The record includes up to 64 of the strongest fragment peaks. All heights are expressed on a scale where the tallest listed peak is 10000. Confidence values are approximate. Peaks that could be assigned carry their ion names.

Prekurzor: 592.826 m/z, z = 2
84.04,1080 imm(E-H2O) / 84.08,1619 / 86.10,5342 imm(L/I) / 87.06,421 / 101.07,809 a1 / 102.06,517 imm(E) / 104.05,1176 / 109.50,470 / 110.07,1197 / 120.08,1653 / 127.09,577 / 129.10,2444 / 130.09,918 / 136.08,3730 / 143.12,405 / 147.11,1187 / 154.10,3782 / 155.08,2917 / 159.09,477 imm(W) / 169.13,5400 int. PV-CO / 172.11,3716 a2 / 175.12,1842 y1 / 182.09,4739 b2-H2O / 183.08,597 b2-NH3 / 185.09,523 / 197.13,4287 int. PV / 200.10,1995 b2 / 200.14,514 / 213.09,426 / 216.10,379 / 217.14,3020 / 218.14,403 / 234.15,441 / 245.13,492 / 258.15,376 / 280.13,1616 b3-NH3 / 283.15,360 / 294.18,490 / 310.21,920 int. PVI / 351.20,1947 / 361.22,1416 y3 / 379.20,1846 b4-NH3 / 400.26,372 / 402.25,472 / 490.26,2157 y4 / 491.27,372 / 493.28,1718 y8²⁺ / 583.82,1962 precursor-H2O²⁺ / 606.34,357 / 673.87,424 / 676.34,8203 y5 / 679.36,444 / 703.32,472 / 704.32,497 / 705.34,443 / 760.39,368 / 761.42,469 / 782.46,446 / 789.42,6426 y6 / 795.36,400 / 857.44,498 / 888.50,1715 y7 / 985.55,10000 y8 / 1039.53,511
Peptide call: QAPVIWESVR
ID confidence: 0.99
Formula: C54H85N15O15 | Calculated mass: 1183.6350 Da

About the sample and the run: Biological source: Maribacter sp. MAR_2009_72. Cleaved with trypsin. The spectra come from Q Exactive HF, and fragmentation was by HCD.